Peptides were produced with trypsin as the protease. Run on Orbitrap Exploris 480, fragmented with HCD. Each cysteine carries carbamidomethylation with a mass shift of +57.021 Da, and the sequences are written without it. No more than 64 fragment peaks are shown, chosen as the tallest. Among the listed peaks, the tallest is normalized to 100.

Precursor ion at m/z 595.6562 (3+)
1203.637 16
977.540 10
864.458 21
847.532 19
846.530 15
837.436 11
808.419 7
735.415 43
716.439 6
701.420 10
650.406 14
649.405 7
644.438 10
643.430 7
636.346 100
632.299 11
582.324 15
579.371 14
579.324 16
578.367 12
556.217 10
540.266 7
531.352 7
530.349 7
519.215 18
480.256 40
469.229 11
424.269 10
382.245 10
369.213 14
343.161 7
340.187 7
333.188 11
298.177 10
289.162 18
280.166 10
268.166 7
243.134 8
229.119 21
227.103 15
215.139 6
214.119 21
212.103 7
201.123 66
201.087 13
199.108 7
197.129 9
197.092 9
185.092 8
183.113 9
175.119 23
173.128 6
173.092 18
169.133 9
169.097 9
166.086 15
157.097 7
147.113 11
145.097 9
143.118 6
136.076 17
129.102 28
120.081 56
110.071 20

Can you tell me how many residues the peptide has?
A total of 17 residues.

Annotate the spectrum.
y1 175.119; y3 333.188; y4 480.256; y5 579.324; y6 636.346; y7 735.415; y8 864.458; y9 977.540; y11 1203.637; b2 214.119; b6 582.324; b8 808.419; b2-NH3 197.092; internal PSI-H2O 280.166; internal PSI 298.177; internal PEL 340.187; internal PSIA 369.213; internal PELE 469.229; imm F 120.081

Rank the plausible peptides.
VNPSIAPELEVGVFASR
Assignment confidence: confident, 99%

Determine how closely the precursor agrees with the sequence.
With a calculated m/z of 595.6562, the error comes to 0.0 ppm.